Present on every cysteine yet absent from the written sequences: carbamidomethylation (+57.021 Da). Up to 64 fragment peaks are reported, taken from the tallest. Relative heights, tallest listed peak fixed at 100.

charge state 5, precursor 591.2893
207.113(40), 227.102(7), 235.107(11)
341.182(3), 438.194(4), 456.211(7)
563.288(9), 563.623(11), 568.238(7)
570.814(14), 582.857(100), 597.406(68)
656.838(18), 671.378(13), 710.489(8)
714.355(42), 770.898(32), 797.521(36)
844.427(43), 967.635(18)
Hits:
1. SFFDAPEIDGSVFIDGDHGFKPGDKVR [probable]
Error: +0.4 ppm
Matched intensity: 50%
Bonds covered: 8 of 26
From protein: Ribosomal protein uS12 methylthiotransferase RimO (rimO, Q88NL0)
Labelled peaks:
- y6, 671.378
- y10++, 570.814
- y12++, 656.838
- y13++, 714.355
- y14++, 770.898
- y15++, 844.427
- y15+++, 563.288
- b2, 235.107
- b5, 568.238
- a2, 207.113
- internal PE, 227.102
- y15+++ isotope, 563.623

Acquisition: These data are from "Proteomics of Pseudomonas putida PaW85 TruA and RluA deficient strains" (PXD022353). Material from Pseudomonas putida KT2440 was analysed. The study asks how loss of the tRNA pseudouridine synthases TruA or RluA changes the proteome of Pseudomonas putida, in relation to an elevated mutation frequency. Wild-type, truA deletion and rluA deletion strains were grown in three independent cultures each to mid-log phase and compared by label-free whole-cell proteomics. Experimental condition: strain: PaW85 (KT2440 isogenic); material: whole cells; genotype: truA deletion; medium: M9 glucose + casamino acids; time: mid-log phase. The digest was prepared with trypsin. Acquisition instrument: LTQ Orbitrap XL.